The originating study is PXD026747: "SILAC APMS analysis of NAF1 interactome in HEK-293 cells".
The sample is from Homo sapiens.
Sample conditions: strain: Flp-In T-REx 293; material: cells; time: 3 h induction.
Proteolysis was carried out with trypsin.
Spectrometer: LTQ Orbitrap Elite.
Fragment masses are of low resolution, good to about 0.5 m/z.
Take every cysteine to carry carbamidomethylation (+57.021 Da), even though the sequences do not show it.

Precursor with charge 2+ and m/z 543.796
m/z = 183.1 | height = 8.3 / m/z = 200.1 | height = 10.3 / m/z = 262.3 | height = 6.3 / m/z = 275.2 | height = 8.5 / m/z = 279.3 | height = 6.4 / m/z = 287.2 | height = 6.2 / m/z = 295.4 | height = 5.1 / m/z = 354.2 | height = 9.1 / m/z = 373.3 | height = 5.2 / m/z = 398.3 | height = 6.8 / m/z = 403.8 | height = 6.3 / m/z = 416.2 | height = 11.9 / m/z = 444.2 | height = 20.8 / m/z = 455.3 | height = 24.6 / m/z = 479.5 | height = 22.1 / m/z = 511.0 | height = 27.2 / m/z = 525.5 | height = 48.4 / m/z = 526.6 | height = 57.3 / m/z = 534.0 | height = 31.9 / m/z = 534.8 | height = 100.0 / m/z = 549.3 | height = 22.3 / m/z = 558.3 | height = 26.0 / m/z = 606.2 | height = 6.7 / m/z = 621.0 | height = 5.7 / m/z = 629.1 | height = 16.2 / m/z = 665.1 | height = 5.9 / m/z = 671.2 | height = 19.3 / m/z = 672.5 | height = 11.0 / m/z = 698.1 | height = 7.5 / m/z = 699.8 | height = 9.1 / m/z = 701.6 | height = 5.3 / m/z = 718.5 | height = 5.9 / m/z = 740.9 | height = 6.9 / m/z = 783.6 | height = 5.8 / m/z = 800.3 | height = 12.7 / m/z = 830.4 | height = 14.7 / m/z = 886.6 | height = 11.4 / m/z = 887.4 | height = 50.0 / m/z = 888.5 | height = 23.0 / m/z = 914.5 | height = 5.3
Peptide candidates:
- AQSELAAHQK[Label:2H(4)]: high
Modified residues: a SILAC label on K10
Theoretical neutral mass: 1085.5767 Da
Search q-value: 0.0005
Source protein: Proteasome subunit alpha type-1 (PSMA1, P25786)
Order not shown by the fragments: A1-Q2, E4-L5, Q9-K10
Peak labels: 183.1 [b2-NH3]; 200.1 [b2]; 262.3 [y2-NH3]; 279.3 [y2]; 287.2 [b3]; 416.2 [y3 or b4]; 444.2 [y8++]; 534.8 [precursor-H2O++]; 558.3 [y5]; 671.2 [b7]; 800.3 [y7]; 887.4 [y8]; 888.5 [y8 iso1]